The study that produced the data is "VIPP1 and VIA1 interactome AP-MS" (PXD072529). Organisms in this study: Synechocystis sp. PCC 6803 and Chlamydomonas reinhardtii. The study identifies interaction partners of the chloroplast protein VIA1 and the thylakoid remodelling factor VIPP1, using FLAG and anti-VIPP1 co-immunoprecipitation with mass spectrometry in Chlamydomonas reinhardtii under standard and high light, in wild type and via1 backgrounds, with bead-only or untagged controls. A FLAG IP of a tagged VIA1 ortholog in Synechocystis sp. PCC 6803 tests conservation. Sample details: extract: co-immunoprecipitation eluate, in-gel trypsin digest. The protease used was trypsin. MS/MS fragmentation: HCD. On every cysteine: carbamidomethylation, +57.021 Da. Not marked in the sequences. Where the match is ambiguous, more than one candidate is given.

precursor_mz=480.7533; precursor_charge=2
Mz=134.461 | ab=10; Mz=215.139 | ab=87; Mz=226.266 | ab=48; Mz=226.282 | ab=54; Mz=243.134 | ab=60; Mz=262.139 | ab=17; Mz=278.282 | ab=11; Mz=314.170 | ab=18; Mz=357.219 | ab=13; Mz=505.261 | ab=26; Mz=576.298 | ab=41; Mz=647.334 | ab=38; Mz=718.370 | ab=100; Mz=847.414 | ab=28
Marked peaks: 262.139 (y2), 505.261 (y5), 576.298 (y6), 647.334 (y7), 718.370 (y8), 847.414 (y9), 243.134 (b2), 314.170 (b3), 215.139 (a2)
Top hit: LEAAAGSVDK
Estimated probability: 99%
Modifications: none
Elemental formula: C40H69N11O16
Precursor mass error: -0.3 ppm
Share of listed intensity explained: 75%
Bonds covered: 6 of 9
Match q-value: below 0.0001
Protein: Pre-mRNA-processing factor 17 (CHLRE_04g226450v5, A0A2K3DUN6)
Protein positions: 226-235
Protein's organism: Chlamydomonas reinhardtii